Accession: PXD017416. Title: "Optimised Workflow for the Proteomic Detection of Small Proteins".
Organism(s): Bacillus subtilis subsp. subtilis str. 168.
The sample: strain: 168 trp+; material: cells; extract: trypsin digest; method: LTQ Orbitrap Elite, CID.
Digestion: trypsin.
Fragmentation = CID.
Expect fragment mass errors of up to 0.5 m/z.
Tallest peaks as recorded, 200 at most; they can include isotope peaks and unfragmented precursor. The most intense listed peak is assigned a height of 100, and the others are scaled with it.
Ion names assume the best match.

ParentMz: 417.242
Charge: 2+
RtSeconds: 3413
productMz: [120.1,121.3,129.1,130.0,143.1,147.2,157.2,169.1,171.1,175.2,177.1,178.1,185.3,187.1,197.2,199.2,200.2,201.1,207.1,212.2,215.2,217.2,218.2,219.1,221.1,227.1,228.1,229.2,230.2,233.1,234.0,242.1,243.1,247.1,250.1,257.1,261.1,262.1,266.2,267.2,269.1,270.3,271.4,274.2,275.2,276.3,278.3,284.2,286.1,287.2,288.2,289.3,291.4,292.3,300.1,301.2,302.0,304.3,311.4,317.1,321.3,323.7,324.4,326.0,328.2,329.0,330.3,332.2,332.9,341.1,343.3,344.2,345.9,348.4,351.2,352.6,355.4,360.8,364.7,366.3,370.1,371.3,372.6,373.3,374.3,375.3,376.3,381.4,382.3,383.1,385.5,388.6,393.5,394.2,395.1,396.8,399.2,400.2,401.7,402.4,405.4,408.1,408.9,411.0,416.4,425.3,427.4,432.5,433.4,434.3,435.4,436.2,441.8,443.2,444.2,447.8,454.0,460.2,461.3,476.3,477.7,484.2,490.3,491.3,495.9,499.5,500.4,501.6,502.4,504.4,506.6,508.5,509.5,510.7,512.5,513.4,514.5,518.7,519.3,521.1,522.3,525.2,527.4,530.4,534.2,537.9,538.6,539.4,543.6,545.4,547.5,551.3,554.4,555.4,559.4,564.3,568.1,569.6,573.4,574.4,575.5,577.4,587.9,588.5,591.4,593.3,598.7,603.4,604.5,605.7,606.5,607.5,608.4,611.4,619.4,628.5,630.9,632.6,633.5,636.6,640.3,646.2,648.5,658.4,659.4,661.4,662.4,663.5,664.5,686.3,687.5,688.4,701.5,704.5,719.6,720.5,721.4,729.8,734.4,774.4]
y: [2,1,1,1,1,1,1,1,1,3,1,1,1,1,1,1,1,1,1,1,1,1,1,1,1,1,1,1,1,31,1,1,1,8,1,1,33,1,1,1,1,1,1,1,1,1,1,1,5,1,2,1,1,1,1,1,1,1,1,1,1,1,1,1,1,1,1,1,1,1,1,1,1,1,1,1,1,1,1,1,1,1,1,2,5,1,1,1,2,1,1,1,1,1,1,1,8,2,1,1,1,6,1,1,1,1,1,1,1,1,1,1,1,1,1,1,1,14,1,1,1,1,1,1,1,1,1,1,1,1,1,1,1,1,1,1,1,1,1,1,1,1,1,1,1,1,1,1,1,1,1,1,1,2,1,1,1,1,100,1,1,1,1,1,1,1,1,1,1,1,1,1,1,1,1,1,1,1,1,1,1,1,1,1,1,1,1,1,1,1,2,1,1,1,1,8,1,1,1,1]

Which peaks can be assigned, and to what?
233.1 a2, 261.1 b2, 373.3 y3, 374.3 b3, 375.3 b3 M+1, 460.2 y4, 461.3 y4 M+1, 573.4 y5, 574.4 y5 M+1, 720.5 y6, 721.4 y6 M+1

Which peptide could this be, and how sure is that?
LFLSPEK [fairly confident, 85%]

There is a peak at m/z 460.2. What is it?
What appears at m/z 460.2 is y4, namely the last 4 residues (SPEK), charge 1+.

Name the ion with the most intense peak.
m/z 573.4 is y5: the last 5 residues (LSPEK), charge 1+.

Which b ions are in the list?
b2 and b3.

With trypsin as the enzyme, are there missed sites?
None.